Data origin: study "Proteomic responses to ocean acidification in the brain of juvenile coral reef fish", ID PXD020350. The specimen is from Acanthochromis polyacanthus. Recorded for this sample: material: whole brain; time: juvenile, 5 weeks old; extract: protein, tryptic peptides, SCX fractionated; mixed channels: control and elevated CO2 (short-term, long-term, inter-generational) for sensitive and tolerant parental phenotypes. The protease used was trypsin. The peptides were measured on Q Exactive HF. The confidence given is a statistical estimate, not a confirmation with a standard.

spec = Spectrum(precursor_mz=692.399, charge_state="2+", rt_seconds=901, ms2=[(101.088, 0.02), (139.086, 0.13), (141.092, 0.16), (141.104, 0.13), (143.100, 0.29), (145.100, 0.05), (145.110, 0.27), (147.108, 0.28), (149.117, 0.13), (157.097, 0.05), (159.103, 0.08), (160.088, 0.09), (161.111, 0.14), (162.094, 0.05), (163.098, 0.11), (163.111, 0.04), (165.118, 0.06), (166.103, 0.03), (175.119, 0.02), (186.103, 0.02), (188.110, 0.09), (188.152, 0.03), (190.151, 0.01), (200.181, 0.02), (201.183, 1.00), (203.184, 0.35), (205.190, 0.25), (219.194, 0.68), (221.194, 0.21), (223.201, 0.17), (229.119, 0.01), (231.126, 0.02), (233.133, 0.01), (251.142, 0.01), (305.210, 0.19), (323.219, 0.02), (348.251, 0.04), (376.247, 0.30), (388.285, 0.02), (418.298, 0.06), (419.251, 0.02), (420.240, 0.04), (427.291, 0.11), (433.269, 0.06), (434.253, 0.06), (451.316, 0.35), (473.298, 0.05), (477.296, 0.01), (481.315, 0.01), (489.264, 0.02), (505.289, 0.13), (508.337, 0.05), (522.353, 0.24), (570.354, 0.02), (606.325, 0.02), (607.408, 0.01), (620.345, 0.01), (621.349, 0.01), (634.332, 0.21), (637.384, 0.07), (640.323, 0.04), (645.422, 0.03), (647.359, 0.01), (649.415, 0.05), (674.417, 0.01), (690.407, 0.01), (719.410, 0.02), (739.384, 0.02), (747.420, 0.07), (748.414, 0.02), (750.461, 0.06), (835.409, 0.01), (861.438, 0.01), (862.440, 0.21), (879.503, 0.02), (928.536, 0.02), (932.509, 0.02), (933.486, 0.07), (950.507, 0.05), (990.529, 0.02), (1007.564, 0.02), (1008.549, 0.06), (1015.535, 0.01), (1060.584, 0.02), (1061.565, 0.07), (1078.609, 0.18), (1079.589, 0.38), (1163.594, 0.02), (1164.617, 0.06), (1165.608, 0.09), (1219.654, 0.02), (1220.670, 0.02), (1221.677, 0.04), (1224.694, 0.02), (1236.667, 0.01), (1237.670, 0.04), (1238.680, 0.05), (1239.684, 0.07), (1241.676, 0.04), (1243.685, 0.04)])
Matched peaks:
451.32,y1+
522.35,y2+
637.38,y3+
750.46,y4+
879.50,y5+
1008.55,y6+
376.25,b1+
505.29,b2+
634.33,b3+
747.42,b4+
862.44,b5+
933.49,b6+
620.35,y3-NH3+
990.53,y6-H2O+
348.25,a1+
477.30,a2+
305.21,intact tag
Interpretation: (itraq8)-AEEIDAK(itraq8), probability 99%
Elemental formula: C46[13C]14H102N14[15N]2O20; Calculated monoisotopic mass: 1382.7867 Da; Share of listed intensity explained: 22%; Cleavages seen: 6 of 6; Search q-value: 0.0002